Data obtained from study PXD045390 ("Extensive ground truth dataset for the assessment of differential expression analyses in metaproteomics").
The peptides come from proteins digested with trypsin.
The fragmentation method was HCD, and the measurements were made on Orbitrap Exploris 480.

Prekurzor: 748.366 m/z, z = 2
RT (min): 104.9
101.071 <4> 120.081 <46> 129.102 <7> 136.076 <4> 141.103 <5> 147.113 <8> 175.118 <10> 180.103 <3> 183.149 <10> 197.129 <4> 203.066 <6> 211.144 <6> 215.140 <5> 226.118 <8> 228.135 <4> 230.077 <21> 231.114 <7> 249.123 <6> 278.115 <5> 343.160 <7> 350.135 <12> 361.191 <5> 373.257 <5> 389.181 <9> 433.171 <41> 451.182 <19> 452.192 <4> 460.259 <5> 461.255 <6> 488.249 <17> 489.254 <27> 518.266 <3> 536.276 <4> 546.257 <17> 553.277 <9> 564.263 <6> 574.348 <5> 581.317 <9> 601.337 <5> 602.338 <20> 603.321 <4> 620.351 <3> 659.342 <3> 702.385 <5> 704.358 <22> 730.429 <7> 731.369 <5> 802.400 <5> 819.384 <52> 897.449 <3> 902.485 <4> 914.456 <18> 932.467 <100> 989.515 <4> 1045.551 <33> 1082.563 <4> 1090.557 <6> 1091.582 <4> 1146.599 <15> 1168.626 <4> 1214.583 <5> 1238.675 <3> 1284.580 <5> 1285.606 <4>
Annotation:
175.118 y1 +R
373.257 y3 +VV
704.358 y6 +TDD
819.384 y7 +D
932.467 y8 +L
1045.551 y9 +I
1146.599 y10 +T
203.066 b2 +SD
350.135 b3 +F
451.182 b4 +T
564.263 b5 +I
914.456 y8-H2O
433.171 b4-H2O
546.257 b5-H2O
659.342 b6-H2O
197.129 internal-TI-H2O
215.140 internal-TI
231.114 internal-FT-H2O
249.123 internal-FT
120.081 Imm-F
Putative IDs:
1) SDFTILDTDDVVR (prob. 0.99)
PTMs: none | Formula: C64H102N16O25 | Theoretical neutral mass: 1494.7202 Da | Explained intensity: 59% | Cleavages seen: 8 of 12 | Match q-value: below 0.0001 | Measured neutral mass: 1494.717 Da | Residues whose order the peaks leave open: S1-D2, T8-D10